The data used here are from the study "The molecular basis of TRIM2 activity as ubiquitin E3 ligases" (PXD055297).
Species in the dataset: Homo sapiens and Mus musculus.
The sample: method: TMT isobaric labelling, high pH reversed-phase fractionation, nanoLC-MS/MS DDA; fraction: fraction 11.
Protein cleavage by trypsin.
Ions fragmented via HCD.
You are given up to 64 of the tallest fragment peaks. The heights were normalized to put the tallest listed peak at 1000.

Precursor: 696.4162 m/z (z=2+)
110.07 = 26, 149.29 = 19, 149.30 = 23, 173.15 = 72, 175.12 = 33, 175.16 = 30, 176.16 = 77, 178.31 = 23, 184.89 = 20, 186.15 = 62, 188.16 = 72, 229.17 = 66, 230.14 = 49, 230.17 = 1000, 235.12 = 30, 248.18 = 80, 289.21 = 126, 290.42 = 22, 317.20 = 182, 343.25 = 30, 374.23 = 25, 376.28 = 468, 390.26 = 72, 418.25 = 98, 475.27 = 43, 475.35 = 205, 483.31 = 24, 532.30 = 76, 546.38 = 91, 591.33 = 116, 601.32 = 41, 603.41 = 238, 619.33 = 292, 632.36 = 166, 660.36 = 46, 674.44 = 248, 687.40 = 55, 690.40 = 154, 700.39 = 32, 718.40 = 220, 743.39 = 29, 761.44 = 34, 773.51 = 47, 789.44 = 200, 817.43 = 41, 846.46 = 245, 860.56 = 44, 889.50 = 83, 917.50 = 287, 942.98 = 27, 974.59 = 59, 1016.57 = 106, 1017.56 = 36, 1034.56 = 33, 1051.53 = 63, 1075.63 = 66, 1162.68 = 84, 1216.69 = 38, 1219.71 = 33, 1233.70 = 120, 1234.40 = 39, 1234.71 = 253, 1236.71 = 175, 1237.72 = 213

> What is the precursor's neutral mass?
Taking the proton mass 1.00728 off the m/z and then multiplying by 2 gives 1390.818 Da.

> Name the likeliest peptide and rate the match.
- [+229.1629]-STGGSVAGAVK[+229.1629], 99%

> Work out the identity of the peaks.
cleaved tag 230.17
a1+ 289.21
b1+ 317.20
y1+ 376.28
a2+ 390.26
b2+ 418.25
b3+ 475.27
y2+ 475.35
b4+ 532.30
y3+ 546.38
a5+ 591.33
b5-H2O+ 601.32
y4+ 603.41
b5+ 619.33
y5+ 674.44
a6+ 690.40
b6-H2O+ 700.39
b6+ 718.40
a7+ 761.44
y6+ 773.51
b7+ 789.44
b8+ 846.46
a9+ 889.50
b9+ 917.50
y9+ 974.59
b10+ 1016.57
y10+ 1075.63